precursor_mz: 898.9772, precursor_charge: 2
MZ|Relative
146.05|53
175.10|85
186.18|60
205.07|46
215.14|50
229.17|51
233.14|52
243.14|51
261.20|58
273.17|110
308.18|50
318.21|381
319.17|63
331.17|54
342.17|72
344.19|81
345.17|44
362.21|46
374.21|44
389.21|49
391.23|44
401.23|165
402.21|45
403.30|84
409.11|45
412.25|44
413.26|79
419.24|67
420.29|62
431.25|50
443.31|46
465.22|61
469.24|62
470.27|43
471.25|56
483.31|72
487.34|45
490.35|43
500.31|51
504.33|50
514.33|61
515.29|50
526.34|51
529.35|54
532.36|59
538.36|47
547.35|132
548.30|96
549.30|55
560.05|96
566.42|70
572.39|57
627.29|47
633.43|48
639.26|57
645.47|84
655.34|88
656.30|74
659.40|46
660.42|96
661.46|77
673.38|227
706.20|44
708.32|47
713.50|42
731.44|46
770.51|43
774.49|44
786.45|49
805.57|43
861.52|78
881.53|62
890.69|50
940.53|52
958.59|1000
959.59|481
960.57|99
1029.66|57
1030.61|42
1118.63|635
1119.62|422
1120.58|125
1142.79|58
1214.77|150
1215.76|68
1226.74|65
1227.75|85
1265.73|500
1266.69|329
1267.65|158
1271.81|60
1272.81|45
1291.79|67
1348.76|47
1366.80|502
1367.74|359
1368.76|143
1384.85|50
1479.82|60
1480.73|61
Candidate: LGFLTFC[+57.0215]PSNLGTTIR
Probability correct: 0.99
Modified residues: carbamidomethylation on C7 | Elemental formula: C81H129N21O23S | Monoisotopic mass: 1795.9291 Da | Precursor error: +6.0 ppm | Explained intensity: 55% | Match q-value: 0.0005 | Precursor neutral mass: 1795.940 Da | Stretches of unproven order: L1-F3, T14-I15
Matched peaks:
175.10: y1 +R
389.21: y3 +TI
490.35: y4 +T
547.35: y5 +G
660.42: y6 +L
774.49: y7 +N
861.52: y8 +S
958.59: y9 +P
1118.63: y10 +C[+57.0215]
560.05: y10 2+
1265.73: y11 +F
633.43: y11 2+
1366.80: y12 +T
1479.82: y13 +L
318.21: b3 +LGF
532.36: b5 +LT
529.35: y5-H2O
940.53: y9-H2O
1348.76: y12-H2O
413.26: b4-H2O
514.33: b5-H2O
403.30: a4
504.33: a5
959.59: y9 M+1
1119.62: y10 M+1
1266.69: y11 M+1
1367.74: y12 M+1
1480.73: y13 M+1

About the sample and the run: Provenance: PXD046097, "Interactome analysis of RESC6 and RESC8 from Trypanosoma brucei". Material from Trypanosoma brucei was analysed. Cleaved with trypsin. Note that the data were acquired on Orbitrap Fusion Lumos with HCD fragmentation. Fragment m/z values are accurate only to about 0.5.